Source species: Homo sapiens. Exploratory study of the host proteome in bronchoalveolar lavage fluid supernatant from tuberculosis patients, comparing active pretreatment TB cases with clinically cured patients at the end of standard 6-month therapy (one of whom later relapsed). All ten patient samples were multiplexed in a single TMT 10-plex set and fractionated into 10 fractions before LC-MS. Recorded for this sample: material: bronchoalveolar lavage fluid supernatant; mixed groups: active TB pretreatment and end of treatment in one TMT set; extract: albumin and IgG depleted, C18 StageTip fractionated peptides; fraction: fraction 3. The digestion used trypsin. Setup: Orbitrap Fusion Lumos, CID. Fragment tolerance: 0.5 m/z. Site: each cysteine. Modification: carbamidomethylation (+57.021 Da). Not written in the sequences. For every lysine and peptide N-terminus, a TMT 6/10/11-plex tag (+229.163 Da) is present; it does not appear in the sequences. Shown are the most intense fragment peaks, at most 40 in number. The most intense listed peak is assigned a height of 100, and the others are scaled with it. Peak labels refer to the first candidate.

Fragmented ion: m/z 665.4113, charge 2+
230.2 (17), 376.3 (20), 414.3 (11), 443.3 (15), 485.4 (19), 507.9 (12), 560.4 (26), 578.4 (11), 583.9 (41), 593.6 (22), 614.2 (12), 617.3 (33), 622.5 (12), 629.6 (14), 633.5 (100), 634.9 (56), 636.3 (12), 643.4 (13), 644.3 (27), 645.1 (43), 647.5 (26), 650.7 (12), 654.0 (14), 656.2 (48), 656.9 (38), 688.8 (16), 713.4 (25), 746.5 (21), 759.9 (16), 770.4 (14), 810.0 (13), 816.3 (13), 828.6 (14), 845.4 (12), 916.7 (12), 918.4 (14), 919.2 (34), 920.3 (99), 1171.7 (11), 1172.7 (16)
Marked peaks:
376.3	y1
560.4	y3
617.3	y4
746.5	y5
845.4	y6
916.7	y7
414.3	b2
485.4	b3
713.4	b5
770.4	b6
656.2	p-H2O^2
Peptide: AIAVEGPSK
Reliability: 99%
Molecular formula: C54[13C]8H106N12[15N]2O17
Theoretical neutral mass: 1328.8069 Da
Backbone bonds with an ion: 6 of 8
Order not shown by the fragments: A1-I2, P7-S8